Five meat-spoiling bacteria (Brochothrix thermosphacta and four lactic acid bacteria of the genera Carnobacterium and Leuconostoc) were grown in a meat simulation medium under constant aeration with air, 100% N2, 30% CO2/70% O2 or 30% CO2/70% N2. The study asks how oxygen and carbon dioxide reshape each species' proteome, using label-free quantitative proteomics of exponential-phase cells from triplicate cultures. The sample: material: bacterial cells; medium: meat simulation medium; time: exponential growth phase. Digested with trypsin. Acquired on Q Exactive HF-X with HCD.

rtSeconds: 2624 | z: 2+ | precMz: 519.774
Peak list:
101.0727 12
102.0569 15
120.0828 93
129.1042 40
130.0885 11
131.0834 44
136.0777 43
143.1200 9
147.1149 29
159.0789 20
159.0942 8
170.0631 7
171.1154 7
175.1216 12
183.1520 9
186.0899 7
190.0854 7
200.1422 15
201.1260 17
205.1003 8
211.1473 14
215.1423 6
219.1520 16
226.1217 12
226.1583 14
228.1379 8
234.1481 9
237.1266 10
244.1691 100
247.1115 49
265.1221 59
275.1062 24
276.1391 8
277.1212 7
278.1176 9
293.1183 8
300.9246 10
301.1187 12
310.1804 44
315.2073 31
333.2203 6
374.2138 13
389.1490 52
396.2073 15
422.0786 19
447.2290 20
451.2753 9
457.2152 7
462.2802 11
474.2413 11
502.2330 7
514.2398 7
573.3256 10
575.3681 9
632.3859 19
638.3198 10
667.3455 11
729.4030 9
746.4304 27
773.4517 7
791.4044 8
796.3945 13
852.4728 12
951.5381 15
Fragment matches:
147.1149 → y1
244.1691 → y2
315.2073 → y3
462.2802 → y4
632.3859 → y6
746.4304 → y7
293.1183 → b2
129.1042 → y1-H2O
130.0885 → y1-NH3
226.1583 → y2-H2O
729.4030 → y7-NH3
275.1062 → b2-H2O
389.1490 → b3-H2O
502.2330 → b4-H2O
102.0569 → a1
265.1221 → a2
143.1200 → int. IG-CO
171.1154 → int. IG
200.1422 → int. NI-CO
205.1003 → int. GF
228.1379 → int. NI
276.1391 → int. GFA
278.1176 → int. YN
120.0828 → imm F
136.0777 → imm Y
Leading candidate: EYNIGFAPK
Est. probability: 99%
Modified residues: none; Monoisotopic mass: 1037.5182 Da; Matched intensity: 55%; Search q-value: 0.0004; Protein match: DNA primase (dnaG, A0A2X0PY11); Protein positions: 163-171; Organism: Brochothrix thermosphacta